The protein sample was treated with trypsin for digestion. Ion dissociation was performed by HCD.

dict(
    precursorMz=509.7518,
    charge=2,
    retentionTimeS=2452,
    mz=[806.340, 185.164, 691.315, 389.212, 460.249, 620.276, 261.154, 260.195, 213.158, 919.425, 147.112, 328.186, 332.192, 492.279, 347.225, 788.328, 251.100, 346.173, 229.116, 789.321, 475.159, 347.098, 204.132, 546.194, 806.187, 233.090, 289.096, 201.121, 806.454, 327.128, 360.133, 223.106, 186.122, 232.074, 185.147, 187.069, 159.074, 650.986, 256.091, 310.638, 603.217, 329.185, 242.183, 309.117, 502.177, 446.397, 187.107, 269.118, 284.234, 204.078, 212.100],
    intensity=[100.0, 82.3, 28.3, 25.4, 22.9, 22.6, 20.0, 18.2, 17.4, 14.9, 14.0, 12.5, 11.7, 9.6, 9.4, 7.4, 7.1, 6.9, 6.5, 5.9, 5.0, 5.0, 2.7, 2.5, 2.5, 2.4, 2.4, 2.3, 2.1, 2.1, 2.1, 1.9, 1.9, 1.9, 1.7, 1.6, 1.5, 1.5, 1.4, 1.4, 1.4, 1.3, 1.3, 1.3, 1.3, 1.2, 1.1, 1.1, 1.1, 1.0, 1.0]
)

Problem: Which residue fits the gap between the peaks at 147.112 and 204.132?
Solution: Between the peaks lies a gap of 57.020, matching glycine (G), for which the residue mass is 57.021.

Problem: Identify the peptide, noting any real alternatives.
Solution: VIDAC[Carbamidomethyl]AGAGGK (prob. 99%)

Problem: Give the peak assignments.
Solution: 147.112 is y1; 159.074 is int. DA-CO; 185.164 is a2; 186.122 is y2-H2O; 187.069 is int. DA; 187.107 is y2-NH3; 201.121 is int. ID-CO; 204.078 is int. AC[Carbamidomethyl]-CO; 204.132 is y2; 213.158 is b2; 229.116 is int. ID; 232.074 is int. AC[Carbamidomethyl]; 261.154 is y3; 289.096 is int. C[Carbamidomethyl]AG; 328.186 is b3; 332.192 is y4; 347.098 is int. DAC[Carbamidomethyl]; 360.133 is int. AC[Carbamidomethyl]AG; 389.212 is y5; 460.249 is y6; 620.276 is y7; 691.315 is y8; 788.328 is y9-H2O; 789.321 is y9-NH3; 806.340 is y9; 919.425 is y10

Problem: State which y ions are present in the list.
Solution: y1, y2, y3, y4, y5, y6, y7, y8, y9 and y10.

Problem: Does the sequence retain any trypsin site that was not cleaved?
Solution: Count: 0.

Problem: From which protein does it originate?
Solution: RNA methyltransferase (AZI86_17840, A0A150WEL7, Bdellovibrio bacteriovorus), residues 221 to 231 (other genes whose proteins hold it: 1).